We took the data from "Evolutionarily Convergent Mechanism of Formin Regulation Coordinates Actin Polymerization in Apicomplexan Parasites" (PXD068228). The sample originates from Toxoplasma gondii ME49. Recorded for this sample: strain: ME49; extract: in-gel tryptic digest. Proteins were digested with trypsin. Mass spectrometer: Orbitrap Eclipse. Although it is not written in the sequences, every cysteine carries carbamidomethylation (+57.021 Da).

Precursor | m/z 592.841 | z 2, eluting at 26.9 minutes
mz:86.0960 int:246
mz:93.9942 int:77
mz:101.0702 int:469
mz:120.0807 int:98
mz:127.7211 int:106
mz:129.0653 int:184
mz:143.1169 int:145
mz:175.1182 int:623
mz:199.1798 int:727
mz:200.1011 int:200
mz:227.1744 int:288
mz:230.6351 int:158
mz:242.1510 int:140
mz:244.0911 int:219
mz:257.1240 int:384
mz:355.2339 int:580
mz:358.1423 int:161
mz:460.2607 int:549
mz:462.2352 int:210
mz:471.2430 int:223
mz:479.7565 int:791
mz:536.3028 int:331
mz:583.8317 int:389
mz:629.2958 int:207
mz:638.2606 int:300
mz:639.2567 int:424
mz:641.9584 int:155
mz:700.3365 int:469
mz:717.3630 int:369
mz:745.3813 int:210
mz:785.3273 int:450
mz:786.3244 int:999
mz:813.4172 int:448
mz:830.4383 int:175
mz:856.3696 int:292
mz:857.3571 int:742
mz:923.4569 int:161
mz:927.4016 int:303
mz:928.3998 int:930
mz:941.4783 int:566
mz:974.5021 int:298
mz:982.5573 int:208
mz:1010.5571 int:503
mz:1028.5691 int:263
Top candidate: LIQLAADRER (99%)
Elemental formula: C50H89N17O16; Calculated monoisotopic mass: 1183.6673 Da; Taxon: Toxoplasma gondii; Neutral mass: 1183.667 Da; Stretches of unproven order: A5-D7, R8-E9
Peak annotations: 175.1182 = y1, 460.2607 = y3, 717.3630 = y6, 830.4383 = y7, 479.7565 = y8++, 536.3028 = y9++, 227.1744 = b2, 355.2339 = b3, 1010.5571 = b9, 629.2958 = y5-NH3, 700.3365 = y6-NH3, 813.4172 = y7-NH3, 941.4783 = y8-NH3, 471.2430 = y8-NH3++, 199.1798 = a2, 982.5573 = a9, 583.8317 = prec-H2O++, 242.1510 = internal-IQ, 86.0960 = immonium L/I, 101.0702 = immonium Q